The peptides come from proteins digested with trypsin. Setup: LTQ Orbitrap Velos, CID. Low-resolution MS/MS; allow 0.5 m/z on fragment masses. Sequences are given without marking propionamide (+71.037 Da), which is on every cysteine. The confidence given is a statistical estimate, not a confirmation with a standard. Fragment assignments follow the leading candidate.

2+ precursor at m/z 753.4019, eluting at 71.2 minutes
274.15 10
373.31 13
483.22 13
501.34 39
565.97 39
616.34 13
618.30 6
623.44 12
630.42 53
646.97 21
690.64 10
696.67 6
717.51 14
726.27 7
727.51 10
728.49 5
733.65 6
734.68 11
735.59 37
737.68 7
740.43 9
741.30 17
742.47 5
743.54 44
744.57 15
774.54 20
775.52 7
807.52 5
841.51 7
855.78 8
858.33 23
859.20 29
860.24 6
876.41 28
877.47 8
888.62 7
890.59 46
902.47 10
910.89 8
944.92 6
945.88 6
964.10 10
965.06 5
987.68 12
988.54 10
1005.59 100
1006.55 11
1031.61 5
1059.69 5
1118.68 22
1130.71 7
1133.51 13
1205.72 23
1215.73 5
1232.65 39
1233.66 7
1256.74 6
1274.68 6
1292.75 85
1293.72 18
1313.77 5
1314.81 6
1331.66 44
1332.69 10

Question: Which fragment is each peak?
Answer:
y2: 274.15
y3: 373.31
b5-H2O: 483.22
y4 or b5: 501.34
b6: 616.34
y5: 630.42
y11++: 646.97
y12++: 696.67
y6: 743.54
b8: 876.41
b8 M+1: 877.47
y7: 890.59
y8-H2O or b9-H2O: 987.68
y8: 1005.59
y8 M+1: 1006.55
y9: 1118.68
b10: 1133.51
y10: 1205.72
b11-NH3: 1215.73
b11: 1232.65
b11 M+1: 1233.66
y11-H2O: 1274.68
y11: 1292.75
y11 M+1: 1293.72
b12-H2O: 1313.77
b12-NH3: 1314.81
b12: 1331.66
b12 M+1: 1332.69

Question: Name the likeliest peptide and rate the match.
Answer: NVSSLDFLEQVVR (confident, 99%)

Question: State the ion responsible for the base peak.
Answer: m/z 1005.59 is assigned as y8, that is, the last 8 residues (DFLEQVVR), charge 1+.

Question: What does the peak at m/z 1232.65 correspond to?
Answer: The peak at m/z 1232.65 belongs to b11, i.e. the first 11 residues (NVSSLDFLEQV), charge 1+.

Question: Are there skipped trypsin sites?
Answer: No.

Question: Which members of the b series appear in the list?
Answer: b6, b8, b10, b11 and b12.